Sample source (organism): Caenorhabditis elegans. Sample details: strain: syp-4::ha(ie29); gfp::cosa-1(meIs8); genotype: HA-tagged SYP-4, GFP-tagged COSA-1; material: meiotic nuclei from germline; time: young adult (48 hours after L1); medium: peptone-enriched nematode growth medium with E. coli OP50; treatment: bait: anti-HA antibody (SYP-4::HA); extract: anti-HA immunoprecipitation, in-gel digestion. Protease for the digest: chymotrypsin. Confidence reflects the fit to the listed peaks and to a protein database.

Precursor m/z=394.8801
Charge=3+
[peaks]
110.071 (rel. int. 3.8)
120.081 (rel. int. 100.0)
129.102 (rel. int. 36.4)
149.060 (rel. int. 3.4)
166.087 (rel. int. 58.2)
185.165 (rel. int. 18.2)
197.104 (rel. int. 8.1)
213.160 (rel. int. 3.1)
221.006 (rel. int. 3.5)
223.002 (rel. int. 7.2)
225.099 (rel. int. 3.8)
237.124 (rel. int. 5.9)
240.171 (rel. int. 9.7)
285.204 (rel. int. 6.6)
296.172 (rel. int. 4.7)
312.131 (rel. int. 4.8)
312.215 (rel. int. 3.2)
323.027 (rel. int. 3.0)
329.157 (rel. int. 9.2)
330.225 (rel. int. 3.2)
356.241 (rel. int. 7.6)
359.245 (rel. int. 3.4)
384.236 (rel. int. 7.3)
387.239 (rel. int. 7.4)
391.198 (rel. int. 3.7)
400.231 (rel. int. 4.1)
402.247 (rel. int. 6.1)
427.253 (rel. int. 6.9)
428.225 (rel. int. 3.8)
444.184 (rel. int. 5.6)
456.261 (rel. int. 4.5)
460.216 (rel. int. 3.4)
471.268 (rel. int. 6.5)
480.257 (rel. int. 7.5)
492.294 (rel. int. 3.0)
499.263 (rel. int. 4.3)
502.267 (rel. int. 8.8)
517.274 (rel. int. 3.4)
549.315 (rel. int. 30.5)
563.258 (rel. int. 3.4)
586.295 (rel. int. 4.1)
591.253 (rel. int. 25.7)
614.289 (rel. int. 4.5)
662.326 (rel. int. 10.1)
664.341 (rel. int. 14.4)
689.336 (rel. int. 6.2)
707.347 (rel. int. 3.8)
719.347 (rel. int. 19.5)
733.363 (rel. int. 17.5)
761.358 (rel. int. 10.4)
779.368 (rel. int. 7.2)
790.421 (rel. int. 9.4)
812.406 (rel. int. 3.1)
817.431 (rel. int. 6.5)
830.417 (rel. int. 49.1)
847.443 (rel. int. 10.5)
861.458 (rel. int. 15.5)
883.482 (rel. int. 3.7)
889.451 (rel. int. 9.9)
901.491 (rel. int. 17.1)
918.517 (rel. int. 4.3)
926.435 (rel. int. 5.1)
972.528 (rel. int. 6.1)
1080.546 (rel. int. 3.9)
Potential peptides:
1) KKFDDGRVAF (prob. 99%)
Calculated monoisotopic mass: 1181.6193 Da | Error: -0.7 ppm | Backbone bonds with an ion: 8 of 9 | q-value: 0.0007 | From protein: Protein disulfide-isomerase 2 (pdi-2, Q17770) | Residues: 203-212 | Precursor neutral mass: 1181.618 Da | Order not shown by the fragments: none
Matched peaks:
120.081  Imm-F
166.087  y1
830.417  b7-17
129.102  b2^2
549.315  y5
664.341  y6
847.443  b7
761.358  y7-18
240.171  b2-17
329.157  internal-DGR
502.267  b4-17
387.239  b3-17
384.236  internal-GRVA
779.368  y7
237.124  y2
444.184  internal-DDGR
926.435  y8
428.225  internal-DGRV
391.198  internal-KFD
492.294  y4